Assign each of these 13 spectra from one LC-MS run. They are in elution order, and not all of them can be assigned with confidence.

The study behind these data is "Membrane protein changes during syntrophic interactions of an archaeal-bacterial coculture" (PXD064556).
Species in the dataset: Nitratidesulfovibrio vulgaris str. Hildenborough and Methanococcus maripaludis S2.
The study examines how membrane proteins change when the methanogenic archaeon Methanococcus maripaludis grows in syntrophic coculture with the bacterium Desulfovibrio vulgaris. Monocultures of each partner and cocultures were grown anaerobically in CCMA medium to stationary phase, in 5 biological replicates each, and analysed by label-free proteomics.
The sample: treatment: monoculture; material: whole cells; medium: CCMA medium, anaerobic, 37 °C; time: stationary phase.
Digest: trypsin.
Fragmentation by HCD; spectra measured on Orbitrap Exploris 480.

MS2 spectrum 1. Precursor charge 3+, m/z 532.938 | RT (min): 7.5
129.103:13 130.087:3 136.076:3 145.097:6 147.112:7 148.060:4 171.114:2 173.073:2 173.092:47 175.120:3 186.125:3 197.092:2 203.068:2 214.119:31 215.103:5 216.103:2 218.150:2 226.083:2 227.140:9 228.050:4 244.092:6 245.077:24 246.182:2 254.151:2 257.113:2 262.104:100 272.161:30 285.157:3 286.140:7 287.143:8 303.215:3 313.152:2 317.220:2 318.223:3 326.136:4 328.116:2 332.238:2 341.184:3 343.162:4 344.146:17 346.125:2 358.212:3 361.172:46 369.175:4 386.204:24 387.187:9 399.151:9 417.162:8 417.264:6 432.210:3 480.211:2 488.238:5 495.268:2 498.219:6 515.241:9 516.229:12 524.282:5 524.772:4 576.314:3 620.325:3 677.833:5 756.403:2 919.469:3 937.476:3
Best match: NKDSYGKDISADKR, probability 65%; else something else, probability 35%
Fragment annotation:
| m/z | ion |
|---|---|
| 175.120 | y1 |
| 303.215 | y2 |
| 576.314 | y5 |
| 495.268 | y9(2+) |
| 620.325 | y11(2+) |
| 677.833 | y12(2+) |
| 136.076 | Y immonium |

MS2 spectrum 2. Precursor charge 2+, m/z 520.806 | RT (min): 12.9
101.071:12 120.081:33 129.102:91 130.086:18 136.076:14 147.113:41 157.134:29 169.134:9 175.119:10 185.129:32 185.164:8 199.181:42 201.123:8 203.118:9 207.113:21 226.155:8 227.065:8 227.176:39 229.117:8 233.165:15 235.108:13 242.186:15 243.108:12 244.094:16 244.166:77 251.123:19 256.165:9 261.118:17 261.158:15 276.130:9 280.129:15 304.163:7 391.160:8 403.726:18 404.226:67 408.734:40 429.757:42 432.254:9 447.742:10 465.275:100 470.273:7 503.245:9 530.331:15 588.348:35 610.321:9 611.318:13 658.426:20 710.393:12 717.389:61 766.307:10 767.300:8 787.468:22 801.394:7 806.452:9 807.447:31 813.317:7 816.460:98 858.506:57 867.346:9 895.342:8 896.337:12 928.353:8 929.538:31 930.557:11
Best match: not identified

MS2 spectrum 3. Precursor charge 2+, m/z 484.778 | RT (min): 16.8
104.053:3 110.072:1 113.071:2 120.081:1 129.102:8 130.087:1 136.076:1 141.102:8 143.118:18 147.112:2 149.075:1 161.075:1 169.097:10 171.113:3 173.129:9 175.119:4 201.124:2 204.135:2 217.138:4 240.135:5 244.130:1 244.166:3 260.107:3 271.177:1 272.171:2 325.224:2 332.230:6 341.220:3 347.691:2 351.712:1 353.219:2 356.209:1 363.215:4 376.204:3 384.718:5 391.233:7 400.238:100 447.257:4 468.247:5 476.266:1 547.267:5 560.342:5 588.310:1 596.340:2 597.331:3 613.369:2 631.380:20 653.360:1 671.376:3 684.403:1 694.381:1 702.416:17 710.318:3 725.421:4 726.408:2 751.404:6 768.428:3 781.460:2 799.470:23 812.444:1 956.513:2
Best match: no confident match

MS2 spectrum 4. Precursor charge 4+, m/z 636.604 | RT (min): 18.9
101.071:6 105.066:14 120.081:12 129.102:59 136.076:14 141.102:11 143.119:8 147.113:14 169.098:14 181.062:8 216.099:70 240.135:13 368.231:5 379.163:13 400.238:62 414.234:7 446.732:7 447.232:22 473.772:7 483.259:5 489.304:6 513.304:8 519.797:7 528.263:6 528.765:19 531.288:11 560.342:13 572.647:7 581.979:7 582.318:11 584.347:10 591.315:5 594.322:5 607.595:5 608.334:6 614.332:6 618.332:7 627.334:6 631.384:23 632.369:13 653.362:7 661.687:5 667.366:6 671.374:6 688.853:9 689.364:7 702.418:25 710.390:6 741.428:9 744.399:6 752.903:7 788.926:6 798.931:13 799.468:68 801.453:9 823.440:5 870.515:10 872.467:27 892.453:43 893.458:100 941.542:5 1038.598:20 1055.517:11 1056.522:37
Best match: no reliable match

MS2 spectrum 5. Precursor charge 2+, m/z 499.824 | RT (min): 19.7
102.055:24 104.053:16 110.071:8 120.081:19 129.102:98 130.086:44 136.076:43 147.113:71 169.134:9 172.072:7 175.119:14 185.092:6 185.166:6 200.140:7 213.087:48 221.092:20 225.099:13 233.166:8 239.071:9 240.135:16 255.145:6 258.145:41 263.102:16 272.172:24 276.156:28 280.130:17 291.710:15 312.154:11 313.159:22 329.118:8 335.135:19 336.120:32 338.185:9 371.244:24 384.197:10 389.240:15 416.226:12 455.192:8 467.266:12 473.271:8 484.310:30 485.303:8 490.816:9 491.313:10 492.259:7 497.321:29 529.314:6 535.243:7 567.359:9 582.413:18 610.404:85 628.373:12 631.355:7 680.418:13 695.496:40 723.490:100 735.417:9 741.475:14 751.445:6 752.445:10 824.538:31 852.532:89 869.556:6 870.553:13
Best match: IRNLLLEK, probability 65%; else something else, probability 35%
Fragment annotation:
| m/z | ion |
|---|---|
| 147.113 | y1 |
| 276.156 | y2 |
| 389.240 | y3 |
| 497.321 | b4 |
| 610.404 | b5 |
| 723.490 | b6 |
| 852.532 | b7 |
| 129.102 | y1-18 |
| 130.086 | y1-17 |
| 258.145 | y2-18 |
| 484.310 | y4-18 |
| 485.303 | y4-17 |
| 582.413 | a5 |
| 695.496 | a6 |
| 824.538 | a7 |
| 490.816 | precursor-18(2+) |
| 491.313 | precursor-17(2+) |
| 102.055 | E immonium |

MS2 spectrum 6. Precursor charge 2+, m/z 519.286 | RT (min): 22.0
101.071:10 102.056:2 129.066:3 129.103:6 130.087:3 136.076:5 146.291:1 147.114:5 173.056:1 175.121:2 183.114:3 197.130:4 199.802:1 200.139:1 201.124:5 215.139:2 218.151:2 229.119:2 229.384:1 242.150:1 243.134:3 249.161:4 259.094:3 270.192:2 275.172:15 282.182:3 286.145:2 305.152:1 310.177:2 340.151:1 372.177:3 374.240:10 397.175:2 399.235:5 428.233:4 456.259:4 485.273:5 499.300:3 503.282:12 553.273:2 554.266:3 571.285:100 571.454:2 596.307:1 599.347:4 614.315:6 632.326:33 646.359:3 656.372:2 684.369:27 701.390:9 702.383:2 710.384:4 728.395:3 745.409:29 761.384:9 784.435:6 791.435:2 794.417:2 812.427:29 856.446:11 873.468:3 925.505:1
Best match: unassigned
A peptide near this m/z would explain some peaks: RLEGDLQIEEVGAK [z=3] - y1 147.114, y2 218.151, b2 270.192, y3 275.172, y4 374.240, b3 399.235, b4 456.259, y5 503.282, b5 571.285, y6 632.326, b6 684.369, y7 745.409, b7 812.427, y8 873.468, b8 925.505

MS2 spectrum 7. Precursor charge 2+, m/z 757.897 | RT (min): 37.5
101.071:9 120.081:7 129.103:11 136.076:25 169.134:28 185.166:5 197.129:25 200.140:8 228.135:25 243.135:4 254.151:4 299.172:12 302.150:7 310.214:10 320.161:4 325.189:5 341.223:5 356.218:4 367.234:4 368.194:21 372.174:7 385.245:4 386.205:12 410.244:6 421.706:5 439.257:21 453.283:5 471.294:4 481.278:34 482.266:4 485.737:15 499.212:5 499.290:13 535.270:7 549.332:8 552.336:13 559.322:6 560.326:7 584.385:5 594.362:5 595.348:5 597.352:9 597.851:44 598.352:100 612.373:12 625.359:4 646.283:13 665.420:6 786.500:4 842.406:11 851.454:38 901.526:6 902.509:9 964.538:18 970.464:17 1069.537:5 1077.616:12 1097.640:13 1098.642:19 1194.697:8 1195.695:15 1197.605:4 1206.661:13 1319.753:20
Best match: unassigned

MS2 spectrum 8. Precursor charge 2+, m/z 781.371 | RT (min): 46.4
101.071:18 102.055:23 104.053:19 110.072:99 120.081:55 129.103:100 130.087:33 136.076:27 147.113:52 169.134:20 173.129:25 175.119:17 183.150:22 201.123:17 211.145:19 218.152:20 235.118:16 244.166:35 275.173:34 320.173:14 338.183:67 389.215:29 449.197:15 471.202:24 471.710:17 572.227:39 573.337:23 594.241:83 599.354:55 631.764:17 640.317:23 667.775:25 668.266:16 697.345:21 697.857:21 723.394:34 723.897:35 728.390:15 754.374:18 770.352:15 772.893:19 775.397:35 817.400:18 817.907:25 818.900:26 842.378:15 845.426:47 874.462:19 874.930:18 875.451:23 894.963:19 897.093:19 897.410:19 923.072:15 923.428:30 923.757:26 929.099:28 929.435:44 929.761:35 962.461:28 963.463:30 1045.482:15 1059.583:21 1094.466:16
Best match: no reliable match

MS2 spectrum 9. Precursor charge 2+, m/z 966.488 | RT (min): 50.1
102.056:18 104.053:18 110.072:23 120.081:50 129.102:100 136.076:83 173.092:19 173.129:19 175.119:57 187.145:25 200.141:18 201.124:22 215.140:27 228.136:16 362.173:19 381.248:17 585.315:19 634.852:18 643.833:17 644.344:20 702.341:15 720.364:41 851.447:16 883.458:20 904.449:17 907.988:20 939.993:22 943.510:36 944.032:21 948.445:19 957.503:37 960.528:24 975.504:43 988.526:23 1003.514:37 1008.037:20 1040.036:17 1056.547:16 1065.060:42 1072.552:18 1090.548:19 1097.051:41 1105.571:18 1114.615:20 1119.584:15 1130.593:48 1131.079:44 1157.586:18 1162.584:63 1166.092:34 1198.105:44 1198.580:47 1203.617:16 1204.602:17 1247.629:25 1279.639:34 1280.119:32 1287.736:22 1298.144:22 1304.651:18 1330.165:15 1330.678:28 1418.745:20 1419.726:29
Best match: unknown

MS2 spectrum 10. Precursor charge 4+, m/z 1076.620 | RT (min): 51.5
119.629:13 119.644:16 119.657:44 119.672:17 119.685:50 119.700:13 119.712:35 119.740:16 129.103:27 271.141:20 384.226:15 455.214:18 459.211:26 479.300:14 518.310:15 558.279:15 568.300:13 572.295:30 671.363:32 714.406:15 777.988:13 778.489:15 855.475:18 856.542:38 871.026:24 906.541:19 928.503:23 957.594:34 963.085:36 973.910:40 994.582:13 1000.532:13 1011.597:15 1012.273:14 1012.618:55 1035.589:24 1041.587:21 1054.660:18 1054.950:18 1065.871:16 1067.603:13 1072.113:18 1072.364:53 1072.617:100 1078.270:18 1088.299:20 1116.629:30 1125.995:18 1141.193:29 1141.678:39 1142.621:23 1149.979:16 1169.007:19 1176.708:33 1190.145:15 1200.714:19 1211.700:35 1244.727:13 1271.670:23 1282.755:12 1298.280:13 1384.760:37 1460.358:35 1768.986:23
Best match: none found

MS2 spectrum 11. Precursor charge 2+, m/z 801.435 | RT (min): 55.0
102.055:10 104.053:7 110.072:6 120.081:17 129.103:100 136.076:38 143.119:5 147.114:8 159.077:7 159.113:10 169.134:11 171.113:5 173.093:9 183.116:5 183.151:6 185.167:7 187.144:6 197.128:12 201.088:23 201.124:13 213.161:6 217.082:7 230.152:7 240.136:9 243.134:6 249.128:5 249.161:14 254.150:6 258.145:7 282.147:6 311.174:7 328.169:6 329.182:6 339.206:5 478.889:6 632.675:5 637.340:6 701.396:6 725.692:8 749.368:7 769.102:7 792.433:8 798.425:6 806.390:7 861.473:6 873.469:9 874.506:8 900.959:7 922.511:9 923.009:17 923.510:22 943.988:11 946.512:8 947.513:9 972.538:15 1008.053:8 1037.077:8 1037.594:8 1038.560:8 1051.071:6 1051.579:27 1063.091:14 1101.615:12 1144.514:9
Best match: no peptide assigned

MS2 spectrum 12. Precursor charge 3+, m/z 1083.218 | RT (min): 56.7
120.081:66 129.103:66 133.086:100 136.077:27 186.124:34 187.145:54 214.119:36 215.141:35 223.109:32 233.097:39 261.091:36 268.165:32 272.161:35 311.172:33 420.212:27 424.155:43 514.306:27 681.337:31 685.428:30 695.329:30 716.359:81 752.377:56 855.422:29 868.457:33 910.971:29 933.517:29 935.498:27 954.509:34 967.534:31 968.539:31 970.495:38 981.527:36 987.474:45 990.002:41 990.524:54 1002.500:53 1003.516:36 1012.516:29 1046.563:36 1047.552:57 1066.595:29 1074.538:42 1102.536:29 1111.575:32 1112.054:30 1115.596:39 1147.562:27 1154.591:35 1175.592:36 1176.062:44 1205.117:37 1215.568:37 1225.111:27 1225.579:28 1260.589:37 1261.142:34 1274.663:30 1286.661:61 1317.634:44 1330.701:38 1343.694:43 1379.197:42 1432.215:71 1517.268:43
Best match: none found

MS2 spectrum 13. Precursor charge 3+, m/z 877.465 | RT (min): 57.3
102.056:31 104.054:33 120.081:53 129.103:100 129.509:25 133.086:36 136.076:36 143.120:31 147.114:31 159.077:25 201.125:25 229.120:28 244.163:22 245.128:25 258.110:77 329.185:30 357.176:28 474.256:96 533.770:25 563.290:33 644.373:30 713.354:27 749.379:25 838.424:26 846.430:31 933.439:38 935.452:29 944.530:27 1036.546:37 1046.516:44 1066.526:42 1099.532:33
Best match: unidentified